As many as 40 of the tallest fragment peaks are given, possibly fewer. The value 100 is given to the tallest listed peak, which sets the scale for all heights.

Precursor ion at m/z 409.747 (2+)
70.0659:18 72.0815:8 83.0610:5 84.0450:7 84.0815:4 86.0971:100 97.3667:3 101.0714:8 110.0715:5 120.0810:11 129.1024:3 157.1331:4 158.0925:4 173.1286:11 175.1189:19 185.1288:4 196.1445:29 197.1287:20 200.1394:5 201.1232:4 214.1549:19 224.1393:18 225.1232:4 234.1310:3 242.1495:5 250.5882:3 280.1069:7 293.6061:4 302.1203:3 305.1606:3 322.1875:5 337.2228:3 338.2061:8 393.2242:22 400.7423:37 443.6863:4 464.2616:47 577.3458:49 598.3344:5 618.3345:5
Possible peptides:
1. QLLAAFR	0.50
2. QILAAFR	0.50
Precursor neutral mass: 817.479 Da
Interpreted peaks (best match): immonium L/I (86.0971), y(5)+ (577.3458), y(4)+ (464.2616), precursor-H2O++ (400.7423), y(3)+ (393.2242), y(1)+ (175.1189), a(2)+ (214.1549), b(2)-H2O+ (224.1393), immonium F (120.0810), a(1)+ (101.0714), b(3)-NH3+ (338.2061), immonium Q-NH3 (84.0450), y(2)+ (322.1875), b(2)+ (242.1495), b(2)-NH3+ (225.1232), int(LA-CO) (157.1331), int(LA) (185.1288), y(1)-NH3+ (158.0925), b(3)-H2O+ (337.2228), y(2)-NH3+ (305.1606)

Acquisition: Sample species: Paracoccus denitrificans SD1. Experimental condition: material: cells. Proteins were digested with trypsin. These are HCD spectra acquired on Orbitrap Exploris 480.